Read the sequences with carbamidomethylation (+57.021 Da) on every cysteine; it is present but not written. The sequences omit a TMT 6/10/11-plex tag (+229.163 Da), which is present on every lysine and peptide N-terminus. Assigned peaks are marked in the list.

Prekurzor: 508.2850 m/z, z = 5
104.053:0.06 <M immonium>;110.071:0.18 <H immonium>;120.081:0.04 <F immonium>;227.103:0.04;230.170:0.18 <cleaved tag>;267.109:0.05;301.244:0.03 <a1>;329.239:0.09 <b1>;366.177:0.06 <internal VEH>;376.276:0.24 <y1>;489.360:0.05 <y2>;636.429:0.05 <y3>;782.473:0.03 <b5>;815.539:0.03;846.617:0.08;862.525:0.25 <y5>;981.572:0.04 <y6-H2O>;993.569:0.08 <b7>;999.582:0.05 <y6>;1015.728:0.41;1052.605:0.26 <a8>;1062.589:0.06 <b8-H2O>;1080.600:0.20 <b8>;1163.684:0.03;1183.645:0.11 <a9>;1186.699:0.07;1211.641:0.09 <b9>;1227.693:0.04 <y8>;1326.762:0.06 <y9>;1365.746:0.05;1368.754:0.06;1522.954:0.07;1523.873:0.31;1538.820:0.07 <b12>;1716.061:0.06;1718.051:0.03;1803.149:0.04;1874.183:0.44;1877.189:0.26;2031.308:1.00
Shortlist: {"VPEARPNSMVVEHPEFLK": 0.99}
Precursor mass error: +0.3 ppm
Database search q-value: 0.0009
Protein match: Gelsolin (GSN, P06396)
Residues: 44-61
Organism: Homo sapiens

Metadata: Sample organism: Homo sapiens. The sample: material: esophageal biopsy; multiplexed: Barrett's esophagus, paired adjacent normal and non-Barrett's control biopsies. Digestion enzyme: trypsin. The spectra were recorded on Q Exactive HF-X. Fragments with a clear isotope pattern were recalculated as singly charged ions.